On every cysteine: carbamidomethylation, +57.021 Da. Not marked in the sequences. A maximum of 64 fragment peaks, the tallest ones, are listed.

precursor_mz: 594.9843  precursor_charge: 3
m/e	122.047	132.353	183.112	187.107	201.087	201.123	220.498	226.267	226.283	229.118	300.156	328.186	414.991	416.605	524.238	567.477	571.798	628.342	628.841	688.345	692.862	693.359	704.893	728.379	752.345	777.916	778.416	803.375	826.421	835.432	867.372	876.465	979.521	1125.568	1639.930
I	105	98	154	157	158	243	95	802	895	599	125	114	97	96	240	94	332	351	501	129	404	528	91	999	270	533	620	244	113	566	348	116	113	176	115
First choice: LDVAEIYSLSTYRPR
Confidence: 99%
Runners-up: none
Formula: C80H127N21O25
Error: -0.1 ppm
Intensity explained: 61%
Cleavages seen: 7 of 14
Protein's organism: Chlamydomonas reinhardtii
Stretches of unproven order: S8-R15
Ion assignments: 979.521 (y8+), 571.798 (y9++), 628.342 (y10++), 692.862 (y11++), 728.379 (y12++), 777.916 (y13++), 835.432 (y14++), 229.118 (b2+), 328.186 (b3+), 1125.568 (y9-NH3+), 826.421 (y14-H2O++), 201.123 (a2+), 201.087 (AE internal), 300.156 (VAE internal), 628.841 (y10++ isotope), 693.359 (y11++ isotope), 778.416 (y13++ isotope)

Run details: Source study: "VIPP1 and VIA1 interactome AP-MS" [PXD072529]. The study's record names Synechocystis sp. PCC 6803 and Chlamydomonas reinhardtii. Enzyme: trypsin. Fragmentation was carried out by HCD.